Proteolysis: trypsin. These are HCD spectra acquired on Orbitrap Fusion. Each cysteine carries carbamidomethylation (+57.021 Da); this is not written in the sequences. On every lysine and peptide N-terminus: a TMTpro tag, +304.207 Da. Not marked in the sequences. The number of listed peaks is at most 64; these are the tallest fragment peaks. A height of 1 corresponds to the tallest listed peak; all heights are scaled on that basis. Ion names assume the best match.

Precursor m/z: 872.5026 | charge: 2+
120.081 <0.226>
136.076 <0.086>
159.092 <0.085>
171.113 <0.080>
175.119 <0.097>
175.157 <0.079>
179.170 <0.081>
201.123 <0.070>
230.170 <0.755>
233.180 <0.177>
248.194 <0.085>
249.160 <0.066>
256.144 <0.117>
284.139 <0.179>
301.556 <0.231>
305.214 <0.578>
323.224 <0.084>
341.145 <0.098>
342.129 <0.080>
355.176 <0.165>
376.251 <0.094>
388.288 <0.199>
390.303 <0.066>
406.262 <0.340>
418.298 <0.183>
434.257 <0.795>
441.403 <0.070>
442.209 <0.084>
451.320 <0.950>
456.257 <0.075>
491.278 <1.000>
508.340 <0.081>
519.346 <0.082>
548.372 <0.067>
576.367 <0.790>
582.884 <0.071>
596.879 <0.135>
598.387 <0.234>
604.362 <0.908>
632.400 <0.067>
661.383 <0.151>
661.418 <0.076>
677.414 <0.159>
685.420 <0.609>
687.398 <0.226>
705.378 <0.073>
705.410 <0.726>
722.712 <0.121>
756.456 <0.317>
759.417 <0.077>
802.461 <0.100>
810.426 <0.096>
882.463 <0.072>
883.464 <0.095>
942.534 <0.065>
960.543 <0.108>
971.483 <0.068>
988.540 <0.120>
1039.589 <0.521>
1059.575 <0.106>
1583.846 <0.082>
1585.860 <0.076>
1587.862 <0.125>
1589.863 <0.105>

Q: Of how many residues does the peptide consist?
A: 10 residues.

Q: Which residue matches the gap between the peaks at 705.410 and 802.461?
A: It works out to 97.051, which fits proline (P) (residue mass 97.053).

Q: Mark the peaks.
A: 451.320 -> y(1); 598.387 -> y(2); 685.420 -> y(3); 756.456 -> y(4); 942.534 -> y(5); 1039.589 -> y(6); 434.257 -> b(1); 491.278 -> b(2); 604.362 -> b(3); 705.410 -> b(4); 802.461 -> b(5); 988.540 -> b(6); 1059.575 -> b(7); 687.398 -> b(4)-H2O; 406.262 -> a(1); 576.367 -> a(3); 677.414 -> a(4); 960.543 -> a(6); 171.113 -> int(GI); 256.144 -> int(PW-CO); 284.139 -> int(PW); 355.176 -> int(PWA); 442.209 -> int(PWAS); 120.081 -> imm. F; 159.092 -> imm. W; 305.214 -> tag ion

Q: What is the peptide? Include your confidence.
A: EGITPWASFK (confidence 0.99)

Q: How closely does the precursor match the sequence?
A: By calculation the m/z is 872.4999, which means an error of +3.1 ppm.

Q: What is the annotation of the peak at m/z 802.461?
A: m/z 802.461 = b(5); the first 5 residues (EGITP), charge 1+.

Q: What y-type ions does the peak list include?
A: y1, y2, y3, y4, y5 and y6.

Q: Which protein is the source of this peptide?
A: A-kinase anchor protein 12 (Akap12, Q5QD51), residues 592 to 601.